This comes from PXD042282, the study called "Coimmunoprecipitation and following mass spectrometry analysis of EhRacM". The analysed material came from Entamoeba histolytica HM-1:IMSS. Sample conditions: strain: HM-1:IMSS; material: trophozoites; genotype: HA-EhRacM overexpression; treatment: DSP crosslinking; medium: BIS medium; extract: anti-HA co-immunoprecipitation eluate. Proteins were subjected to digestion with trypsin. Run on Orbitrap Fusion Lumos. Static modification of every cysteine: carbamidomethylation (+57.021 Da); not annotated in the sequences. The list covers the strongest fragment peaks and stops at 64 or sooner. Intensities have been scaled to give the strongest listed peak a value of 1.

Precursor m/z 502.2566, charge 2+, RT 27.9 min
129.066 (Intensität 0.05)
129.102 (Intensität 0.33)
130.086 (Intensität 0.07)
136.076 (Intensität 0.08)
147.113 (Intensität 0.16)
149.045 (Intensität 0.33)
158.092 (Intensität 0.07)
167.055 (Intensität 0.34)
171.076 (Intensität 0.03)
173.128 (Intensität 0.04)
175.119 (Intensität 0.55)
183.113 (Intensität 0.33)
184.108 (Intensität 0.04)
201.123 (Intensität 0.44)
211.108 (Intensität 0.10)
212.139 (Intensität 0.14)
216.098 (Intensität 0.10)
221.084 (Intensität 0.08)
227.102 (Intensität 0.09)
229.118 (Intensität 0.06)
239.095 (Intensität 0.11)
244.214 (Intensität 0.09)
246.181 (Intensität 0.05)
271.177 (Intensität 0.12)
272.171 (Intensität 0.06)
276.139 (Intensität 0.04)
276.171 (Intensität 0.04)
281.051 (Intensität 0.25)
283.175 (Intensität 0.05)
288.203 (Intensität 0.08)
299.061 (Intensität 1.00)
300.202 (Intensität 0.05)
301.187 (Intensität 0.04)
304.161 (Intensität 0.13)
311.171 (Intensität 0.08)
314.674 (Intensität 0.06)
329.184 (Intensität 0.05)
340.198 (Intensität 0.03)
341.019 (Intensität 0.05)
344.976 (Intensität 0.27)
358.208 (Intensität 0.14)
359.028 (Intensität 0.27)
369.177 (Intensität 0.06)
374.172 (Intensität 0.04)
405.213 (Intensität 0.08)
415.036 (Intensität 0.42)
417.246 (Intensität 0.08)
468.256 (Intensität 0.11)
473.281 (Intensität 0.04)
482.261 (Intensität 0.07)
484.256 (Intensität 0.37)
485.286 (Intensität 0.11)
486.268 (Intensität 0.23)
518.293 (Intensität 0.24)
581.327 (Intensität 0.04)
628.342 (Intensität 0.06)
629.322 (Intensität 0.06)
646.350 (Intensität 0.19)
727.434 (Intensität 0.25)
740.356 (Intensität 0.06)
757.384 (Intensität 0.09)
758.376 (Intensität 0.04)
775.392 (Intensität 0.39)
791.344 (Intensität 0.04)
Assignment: EVEQTIER
Confidence: 0.99
Mass error: +0.5 ppm | Explained intensity: 26% | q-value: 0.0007 | Organism: Entamoeba histolytica | Observed mass: 1002.499 Da | Order taken from the database: E1-V2
Fragment annotation: y1 at 175.12, a2 at 201.12, y6 at 775.39, y4 at 518.29, y5 at 646.35, y2 at 304.16, b2-H2O at 211.11, y6-H2O at 757.38, y3 at 417.25, y1-NH3 at 158.09, y5-NH3 at 629.32, b2 at 229.12, y5-H2O at 628.34, y5-H2O++ at 314.67